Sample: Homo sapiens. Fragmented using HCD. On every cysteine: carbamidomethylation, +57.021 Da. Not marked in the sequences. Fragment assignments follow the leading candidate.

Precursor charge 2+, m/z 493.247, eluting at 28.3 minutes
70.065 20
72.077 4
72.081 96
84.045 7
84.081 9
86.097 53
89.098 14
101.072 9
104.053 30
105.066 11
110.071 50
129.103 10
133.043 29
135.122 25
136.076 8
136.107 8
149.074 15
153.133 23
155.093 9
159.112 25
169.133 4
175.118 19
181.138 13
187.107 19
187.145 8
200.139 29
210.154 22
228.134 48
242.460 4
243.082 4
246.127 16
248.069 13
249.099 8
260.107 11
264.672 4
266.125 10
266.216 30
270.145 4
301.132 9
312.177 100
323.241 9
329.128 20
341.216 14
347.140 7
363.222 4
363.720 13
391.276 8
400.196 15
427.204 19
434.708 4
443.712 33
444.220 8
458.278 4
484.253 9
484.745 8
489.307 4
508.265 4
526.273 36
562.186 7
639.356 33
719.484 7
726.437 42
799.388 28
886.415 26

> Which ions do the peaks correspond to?
y1 +R 175.118; y2 +H 312.177; y3 +D 427.204; y4 +V 526.273; y5 +L 639.356; y6 +C 799.388; y6²⁺ 400.196; y7 +S 886.415; y7²⁺ 443.712; b2 +VS 187.107; b3 +C 347.140; y4-H2O 508.265; y7-H2O²⁺ 434.708; b3-H2O 329.128; a2 159.112; int. SC 248.069; V immonium 72.081; L/I immonium 86.097; H immonium 110.071; C(cam) immonium 133.043

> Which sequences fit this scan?
VSCLVDHR - 99%

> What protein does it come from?
Golgi apparatus protein 1 (GLG1, Q92896), residues 201 to 208.